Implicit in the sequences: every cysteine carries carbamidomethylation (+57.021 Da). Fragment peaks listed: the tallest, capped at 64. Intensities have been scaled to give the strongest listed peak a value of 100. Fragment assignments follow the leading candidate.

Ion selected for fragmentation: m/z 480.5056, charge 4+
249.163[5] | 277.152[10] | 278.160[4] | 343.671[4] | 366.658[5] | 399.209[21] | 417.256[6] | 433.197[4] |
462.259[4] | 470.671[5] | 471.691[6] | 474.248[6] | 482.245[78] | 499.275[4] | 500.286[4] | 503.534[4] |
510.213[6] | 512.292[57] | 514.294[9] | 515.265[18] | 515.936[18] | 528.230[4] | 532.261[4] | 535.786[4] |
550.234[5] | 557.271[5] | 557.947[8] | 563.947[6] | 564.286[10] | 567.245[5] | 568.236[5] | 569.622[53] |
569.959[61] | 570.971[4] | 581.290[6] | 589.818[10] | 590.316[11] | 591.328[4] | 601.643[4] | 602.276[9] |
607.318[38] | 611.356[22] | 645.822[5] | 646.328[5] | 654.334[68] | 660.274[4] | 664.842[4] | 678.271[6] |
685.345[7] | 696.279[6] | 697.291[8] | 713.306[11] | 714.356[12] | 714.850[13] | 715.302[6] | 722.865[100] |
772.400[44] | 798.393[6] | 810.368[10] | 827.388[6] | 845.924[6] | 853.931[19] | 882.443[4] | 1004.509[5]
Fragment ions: 417.256 is y3 +NKR | 589.818 is y9++ | 654.334 is y10++ +E | 722.865 is y11++ +H | 482.245 is y11+++ | 772.400 is y12++ +V | 515.265 is y12+++ | 853.931 is y13++ +Y | 569.622 is y13+++ | 607.318 is y14+++ +L | 645.822 is y10-NH3++ | 714.356 is y11-NH3++ | 277.152 is int. LY | 569.959 is y13+++ isotope | 590.316 is y9++ isotope | 646.328 is y10-NH3++ isotope
ID: VLYVHESIREEFNKR (99%)
Molecular formula: C86H135N25O25
Calculated mass: 1918.0061 Da
Error: -6.7 ppm
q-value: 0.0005
Order not shown by the fragments: S7-F12, N13-R15

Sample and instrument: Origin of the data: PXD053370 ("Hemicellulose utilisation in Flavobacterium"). The sample was sourced from Flavobacterium sp. F52. Sample details: strain: DSM2064 (UW101); material: whole cells; medium: minimal A medium with xyloglucan. Proteins were subjected to digestion with trypsin. Instrument for these spectra: Orbitrap Fusion.